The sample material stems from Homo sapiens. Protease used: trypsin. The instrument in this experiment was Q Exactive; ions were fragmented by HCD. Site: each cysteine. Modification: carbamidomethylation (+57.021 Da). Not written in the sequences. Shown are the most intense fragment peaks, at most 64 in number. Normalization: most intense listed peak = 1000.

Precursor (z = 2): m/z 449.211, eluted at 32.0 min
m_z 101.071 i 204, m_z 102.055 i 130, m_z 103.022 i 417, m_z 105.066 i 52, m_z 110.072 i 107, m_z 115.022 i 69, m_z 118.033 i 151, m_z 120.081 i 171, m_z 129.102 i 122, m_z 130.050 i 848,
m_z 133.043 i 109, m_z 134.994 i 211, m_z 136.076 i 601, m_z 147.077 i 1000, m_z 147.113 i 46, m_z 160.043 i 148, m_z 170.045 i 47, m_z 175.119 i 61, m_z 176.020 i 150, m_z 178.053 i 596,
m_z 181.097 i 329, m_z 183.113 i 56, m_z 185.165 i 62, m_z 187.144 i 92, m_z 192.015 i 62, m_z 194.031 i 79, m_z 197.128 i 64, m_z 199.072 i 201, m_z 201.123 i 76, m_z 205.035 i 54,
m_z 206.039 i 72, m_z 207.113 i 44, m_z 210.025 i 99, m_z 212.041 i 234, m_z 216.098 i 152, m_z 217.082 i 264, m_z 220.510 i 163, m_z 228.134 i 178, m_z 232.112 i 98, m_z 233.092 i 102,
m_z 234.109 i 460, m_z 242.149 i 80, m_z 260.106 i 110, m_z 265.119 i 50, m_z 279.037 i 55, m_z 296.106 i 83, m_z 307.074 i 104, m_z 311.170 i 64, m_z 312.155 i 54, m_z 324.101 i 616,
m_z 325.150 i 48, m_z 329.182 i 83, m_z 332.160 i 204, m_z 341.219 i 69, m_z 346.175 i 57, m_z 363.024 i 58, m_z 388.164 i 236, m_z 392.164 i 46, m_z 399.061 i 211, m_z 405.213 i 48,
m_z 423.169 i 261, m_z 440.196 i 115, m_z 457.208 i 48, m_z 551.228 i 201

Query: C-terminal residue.
Glutamine, Q.

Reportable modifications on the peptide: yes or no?
Nope.

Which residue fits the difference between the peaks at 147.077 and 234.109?
They sit 87.032 apart, and that matches serine (S) (residue mass 87.032).

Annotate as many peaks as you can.
y1+ +Q at 147.077 | y2+ +S at 234.109 | b2+ +YC at 324.101 | b3+ +V at 423.169 | b4+ +Q at 551.228 | y1-NH3+ at 130.050 | y2-H2O+ at 216.098 | y2-NH3+ at 217.082 | y3-H2O+ at 329.182 | a2+ at 296.106 | internal LS-H2O at 183.113 | internal LS at 201.123 | internal VQ at 228.134 | internal CV-CO at 232.112 | internal QL at 242.149 | internal CV at 260.106 | internal VQL at 341.219 | internal CVQ at 388.164 | immonium Q at 101.071 | immonium C(cam) at 133.043 | immonium Y at 136.076

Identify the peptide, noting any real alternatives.
YCVQLSQ
ID confidence: very likely
Other contenders: none found

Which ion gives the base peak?
For m/z 147.077, the assignment is y1+: the last residue (Q), charge 1+.

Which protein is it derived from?
Keratin, type I cytoskeletal 17 (KRT17, Q04695), residues 335 to 341 (other genes whose proteins hold it: 1).